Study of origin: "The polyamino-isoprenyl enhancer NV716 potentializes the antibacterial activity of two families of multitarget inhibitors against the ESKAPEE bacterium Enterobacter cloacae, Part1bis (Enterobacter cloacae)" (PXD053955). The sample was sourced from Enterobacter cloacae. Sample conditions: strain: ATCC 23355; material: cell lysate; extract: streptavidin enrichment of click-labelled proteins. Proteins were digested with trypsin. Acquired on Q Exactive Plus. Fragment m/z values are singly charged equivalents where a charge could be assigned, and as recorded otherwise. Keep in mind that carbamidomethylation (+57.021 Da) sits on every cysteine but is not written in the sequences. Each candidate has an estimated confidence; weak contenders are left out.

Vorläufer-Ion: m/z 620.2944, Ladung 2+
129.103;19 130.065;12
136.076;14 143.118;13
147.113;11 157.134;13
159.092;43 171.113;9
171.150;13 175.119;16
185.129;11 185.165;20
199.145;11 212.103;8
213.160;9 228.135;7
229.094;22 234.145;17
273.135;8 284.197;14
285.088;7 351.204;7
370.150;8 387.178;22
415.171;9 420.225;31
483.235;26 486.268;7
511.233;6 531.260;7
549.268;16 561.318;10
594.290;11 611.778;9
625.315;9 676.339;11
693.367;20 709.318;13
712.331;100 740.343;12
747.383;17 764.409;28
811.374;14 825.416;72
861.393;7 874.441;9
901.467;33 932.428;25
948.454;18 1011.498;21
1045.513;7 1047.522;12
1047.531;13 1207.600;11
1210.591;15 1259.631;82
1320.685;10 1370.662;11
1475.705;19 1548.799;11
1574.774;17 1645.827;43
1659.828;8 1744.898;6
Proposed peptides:
1. GGNWIYEWSK 99%
Modifications: none | Molecular formula: C59H78N14O16 | Theoretical neutral mass: 1238.5720 Da | Precursor error: +1.8 ppm | Matched intensity: 37% | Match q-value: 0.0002 | Measured neutral mass: 1238.574 Da | Stretches of unproven order: G1-N3
Annotation: 129.103 is y1-H2O; 136.076 is immonium Y; 147.113 is y1; 159.092 is immonium W; 229.094 is b3; 234.145 is y2; 387.178 is a4; 415.171 is b4; 420.225 is y3; 511.233 is b5-NH3; 531.260 is y4-H2O; 549.268 is y4; 611.778 is p-NH3++; 712.331 is y5; 825.416 is y6; 1011.498 is y7